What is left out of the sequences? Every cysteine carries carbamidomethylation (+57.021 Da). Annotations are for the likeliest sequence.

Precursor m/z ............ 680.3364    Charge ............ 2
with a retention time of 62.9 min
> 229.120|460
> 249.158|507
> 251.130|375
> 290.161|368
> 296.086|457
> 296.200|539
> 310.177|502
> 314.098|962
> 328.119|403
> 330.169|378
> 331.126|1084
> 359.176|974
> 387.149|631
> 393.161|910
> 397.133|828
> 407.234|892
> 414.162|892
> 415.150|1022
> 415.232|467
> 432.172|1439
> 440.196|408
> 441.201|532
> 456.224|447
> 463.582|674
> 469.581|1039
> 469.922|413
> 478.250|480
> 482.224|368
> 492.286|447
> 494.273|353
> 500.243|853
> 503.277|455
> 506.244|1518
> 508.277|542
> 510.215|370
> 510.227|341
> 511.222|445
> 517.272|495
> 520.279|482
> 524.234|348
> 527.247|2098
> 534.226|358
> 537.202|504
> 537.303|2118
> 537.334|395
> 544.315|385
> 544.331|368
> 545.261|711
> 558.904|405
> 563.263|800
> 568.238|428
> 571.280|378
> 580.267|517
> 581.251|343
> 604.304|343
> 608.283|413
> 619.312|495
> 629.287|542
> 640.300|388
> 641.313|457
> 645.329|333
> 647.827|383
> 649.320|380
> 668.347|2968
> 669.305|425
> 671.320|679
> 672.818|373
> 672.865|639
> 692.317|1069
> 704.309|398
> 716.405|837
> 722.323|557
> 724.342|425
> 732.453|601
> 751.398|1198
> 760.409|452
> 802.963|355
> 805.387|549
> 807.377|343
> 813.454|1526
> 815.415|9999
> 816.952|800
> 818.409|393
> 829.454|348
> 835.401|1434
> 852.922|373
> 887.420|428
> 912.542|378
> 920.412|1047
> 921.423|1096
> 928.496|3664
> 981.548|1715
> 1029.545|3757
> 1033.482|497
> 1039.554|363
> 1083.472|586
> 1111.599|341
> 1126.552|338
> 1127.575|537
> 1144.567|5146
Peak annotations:
310.18: y2 +YK
537.30: y4 +NL
668.35: y5 +M
815.42: y6 +F
928.50: y7 +I
1029.55: y8 +T
1144.57: y9 +D
331.13: b3 +SQD
432.17: b4 +T
545.26: b5 +I
692.32: b6 +F
520.28: y4-NH3
1126.55: y9-H2O
314.10: b3-NH3
414.16: b4-H2O
415.15: b4-NH3
527.25: b5-H2O
1033.48: b9-NH3
671.32: parent-H2O^2
330.17: int DTI
359.18: int MNL
393.16: int FMN
506.24: int IFMN
Sequence: SQDTIFMNLYK
Confidence: high
Alternative assignments: none found
Molecular formula: C61H94N14O19S; Monoisotopic mass: 1358.6540 Da; Error: +3.1 ppm; Explained intensity: 51%

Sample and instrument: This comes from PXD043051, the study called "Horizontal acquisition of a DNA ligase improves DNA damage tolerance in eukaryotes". Sampled organism(s): Adineta vaga. Experimental condition: material: whole animal soluble protein extract. The protease here was trypsin. Analysis was carried out on timsTOF Pro.